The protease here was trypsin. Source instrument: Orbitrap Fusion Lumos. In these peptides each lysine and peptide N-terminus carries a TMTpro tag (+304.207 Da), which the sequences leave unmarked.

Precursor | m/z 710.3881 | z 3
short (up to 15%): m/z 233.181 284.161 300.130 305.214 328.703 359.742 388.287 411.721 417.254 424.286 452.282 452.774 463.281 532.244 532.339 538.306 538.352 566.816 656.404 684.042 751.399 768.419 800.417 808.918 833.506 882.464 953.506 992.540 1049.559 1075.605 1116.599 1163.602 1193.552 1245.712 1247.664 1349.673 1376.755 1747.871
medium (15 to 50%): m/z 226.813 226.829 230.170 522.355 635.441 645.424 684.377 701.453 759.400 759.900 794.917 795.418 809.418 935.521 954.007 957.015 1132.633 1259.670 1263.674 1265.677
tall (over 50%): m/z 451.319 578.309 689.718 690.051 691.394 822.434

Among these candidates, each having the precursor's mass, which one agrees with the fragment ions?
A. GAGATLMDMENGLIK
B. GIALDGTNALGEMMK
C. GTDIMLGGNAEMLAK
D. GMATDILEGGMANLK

Which one? C, GTDIMLGGNAEMLAK. Count of matched b and y ions: 1 for A, 1 for B, 11 for C and 1 for D.

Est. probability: 99%
Assigned peaks: 300.130 [internal GGNA], 305.214 [tag ion], 451.319 [y1], 463.281 [b2], 522.355 [y2], 578.309 [b3], 635.441 [y3], 691.394 [b4], 822.434 [b5], 935.521 [b6], 992.540 [b7], 1049.559 [b8], 1163.602 [b9]